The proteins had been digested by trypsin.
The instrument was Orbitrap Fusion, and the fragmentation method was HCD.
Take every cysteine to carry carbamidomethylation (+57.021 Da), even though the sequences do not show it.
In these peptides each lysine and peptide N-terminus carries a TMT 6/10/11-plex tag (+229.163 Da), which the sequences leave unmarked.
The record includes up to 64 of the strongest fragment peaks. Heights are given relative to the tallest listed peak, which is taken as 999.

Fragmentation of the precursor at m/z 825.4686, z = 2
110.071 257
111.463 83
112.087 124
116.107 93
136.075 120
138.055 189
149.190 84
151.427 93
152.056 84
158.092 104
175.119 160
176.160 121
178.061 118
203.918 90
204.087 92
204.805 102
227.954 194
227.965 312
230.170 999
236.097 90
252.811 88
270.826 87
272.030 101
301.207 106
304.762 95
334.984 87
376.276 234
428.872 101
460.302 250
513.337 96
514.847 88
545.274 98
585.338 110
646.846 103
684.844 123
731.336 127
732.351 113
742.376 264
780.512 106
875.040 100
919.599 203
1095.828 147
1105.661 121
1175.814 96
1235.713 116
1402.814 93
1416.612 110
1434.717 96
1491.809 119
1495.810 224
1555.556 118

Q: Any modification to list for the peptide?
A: No.

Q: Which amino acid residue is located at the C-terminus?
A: K (lysine).

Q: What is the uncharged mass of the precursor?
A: Take the m/z, subtract 1.00728, multiply what remains by 2, and you get 1648.923 Da.

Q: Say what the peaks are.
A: 376.276 -> y1 +K; 919.599 -> y4 +GEK; 460.302 -> y4^2; 1105.661 -> y6 +AD; 301.207 -> b1 +A; 545.274 -> b3 +ED; 731.336 -> b5 +AD; 230.170 -> intact tag

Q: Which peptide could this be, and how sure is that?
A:
  AEDADGEKK (high)

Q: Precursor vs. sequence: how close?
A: The error is -0.8 ppm relative to the theoretical m/z of 825.4693.

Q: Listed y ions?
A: y1, y4 and y6.

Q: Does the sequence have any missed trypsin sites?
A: Yes; the enzyme missed 1, after K8.

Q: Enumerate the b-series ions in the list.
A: b1, b3 and b5.